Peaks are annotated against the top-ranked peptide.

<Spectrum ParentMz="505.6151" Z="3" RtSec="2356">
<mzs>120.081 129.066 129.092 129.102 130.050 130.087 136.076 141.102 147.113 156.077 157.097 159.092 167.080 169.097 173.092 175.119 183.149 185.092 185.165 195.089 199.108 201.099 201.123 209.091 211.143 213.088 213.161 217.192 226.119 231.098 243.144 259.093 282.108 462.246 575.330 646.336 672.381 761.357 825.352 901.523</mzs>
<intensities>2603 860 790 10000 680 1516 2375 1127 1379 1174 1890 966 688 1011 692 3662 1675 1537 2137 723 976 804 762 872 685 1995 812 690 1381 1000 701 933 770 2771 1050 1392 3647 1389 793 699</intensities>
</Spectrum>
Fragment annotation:
mz,ion
175.119,y1 +R
462.246,y3 +WT
575.330,y4 +I
672.381,y5 +P
901.523,y7 +TK
259.093,b2 +EE
231.098,a2
159.092,imm W
Leading candidate: EELNKTKPIWTR
Conf.: confident
Also possible: none
Chemical formula: C68H111N19O20
Monoisotopic mass: 1513.8253 Da
Precursor error: -1.2 ppm
Explained intensity: 24%
Backbone bonds with an ion: 6 of 11
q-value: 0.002
Order not shown by the fragments: L3-K5, T6-K7, W10-T11

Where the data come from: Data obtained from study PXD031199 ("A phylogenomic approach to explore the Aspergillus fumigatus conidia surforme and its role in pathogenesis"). Trypsin shaving of the conidial surface of four Aspergillus species (A. fumigatus, A. fischeri, A. oerlinghausenensis, A. lentulus) in resting and swollen (4 h germinated) conidia. The aim is to find surface proteins unique to A. fumigatus. Three biological replicates per species. The sample: material: conidial surface peptides (trypsin shaving); medium: potato dextrose agar. Cleavage enzyme: trypsin. MS instrument: Q Exactive HF.